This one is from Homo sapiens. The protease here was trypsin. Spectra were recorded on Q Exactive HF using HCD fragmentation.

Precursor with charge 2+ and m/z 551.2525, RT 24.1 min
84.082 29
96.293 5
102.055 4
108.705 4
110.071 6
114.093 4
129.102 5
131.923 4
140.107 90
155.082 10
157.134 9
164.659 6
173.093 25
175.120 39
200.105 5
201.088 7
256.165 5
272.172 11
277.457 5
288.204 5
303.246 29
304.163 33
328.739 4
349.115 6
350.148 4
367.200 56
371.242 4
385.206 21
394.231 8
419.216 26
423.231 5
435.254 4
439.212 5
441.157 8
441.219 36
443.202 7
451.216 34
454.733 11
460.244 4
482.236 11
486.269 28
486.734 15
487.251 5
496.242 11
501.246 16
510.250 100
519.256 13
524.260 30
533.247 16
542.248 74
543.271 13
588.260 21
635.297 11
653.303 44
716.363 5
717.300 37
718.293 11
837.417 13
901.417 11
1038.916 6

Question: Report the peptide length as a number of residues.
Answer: The peptide has 8 residues.

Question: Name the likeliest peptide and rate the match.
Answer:
1) EAK(+56.03)EM(+15.99)HER: 0.90

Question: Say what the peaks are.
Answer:
  175.120 y1 +R
  304.163 y2 +E
  441.219 y3 +H
  588.260 y4 +M(+15.99)
  717.300 y5 +E
  901.417 y6 +K(+56.03)
  451.216 y6++
  486.734 y7++ +A
  201.088 b2 +EA
  385.206 b3 +K(+56.03)
  524.260 y4-CH4SO
  653.303 y5-CH4SO
  350.148 y5-H2O++
  419.216 y6-CH4SO++
  454.733 y7-CH4SO++
  367.200 b3-H2O
  496.242 b4-H2O
  102.055 a1
  173.093 a2
  519.256 prec-CH4SO++
  542.248 prec-H2O++
  256.165 internal AK(+56.03)
  110.071 immonium H

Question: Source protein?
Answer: DnaJ homolog subfamily C member 8 (DNAJC8, O75937), residues 181 to 188.

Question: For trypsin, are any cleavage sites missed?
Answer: None were missed.